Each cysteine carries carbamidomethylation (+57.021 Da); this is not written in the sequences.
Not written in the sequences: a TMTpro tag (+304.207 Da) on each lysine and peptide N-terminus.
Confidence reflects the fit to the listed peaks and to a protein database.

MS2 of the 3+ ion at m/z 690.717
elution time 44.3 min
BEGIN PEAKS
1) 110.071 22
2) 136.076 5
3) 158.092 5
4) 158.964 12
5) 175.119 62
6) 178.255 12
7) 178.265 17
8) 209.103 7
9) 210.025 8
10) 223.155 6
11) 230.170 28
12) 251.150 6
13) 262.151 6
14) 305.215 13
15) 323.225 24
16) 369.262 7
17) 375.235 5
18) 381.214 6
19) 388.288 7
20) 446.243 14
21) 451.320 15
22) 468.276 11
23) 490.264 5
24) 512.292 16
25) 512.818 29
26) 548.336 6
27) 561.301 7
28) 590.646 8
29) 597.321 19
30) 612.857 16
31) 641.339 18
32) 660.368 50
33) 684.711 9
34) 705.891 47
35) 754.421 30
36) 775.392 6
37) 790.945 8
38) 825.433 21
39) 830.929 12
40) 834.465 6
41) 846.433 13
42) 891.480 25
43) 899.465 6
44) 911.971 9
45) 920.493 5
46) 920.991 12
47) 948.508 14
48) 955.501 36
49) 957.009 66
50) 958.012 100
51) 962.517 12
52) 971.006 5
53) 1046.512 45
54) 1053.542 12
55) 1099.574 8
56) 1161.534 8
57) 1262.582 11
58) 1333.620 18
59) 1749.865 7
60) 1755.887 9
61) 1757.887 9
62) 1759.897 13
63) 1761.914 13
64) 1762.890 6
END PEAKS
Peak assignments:
158.09,y1-NH3
175.12,y1
305.22,whole tag
369.26,b1²⁺
490.26,y4
512.82,b4²⁺
548.34,b5²⁺
561.30,y5
612.86,b6²⁺
660.37,y6
684.71,precursor-H2O³⁺
705.89,b8²⁺
775.39,y7
790.95,b10²⁺
834.47,b11²⁺
846.43,y8
948.51,b13²⁺
1046.51,y10
1161.53,y11
1262.58,y12
1333.62,y13
Candidate sequences: {"KATDAEADVASLN[Deamidated]R": "secure"}
Modifications: deamidation on N13; Elemental formula: C75[13C]14H150N20[15N]4O31; Calculated monoisotopic mass: 2069.1250 Da; Cleavages seen: 12 of 13; Neutral mass: 2069.129 Da; Order not shown by the fragments: L12-N13

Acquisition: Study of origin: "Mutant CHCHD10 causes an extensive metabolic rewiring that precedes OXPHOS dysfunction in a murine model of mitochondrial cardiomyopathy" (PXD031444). Taxonomy: Mus musculus. Recorded for this sample: material: heart. Proteins were cut into peptides with trypsin. Precursors were fragmented using HCD; instrument: Orbitrap Fusion Lumos.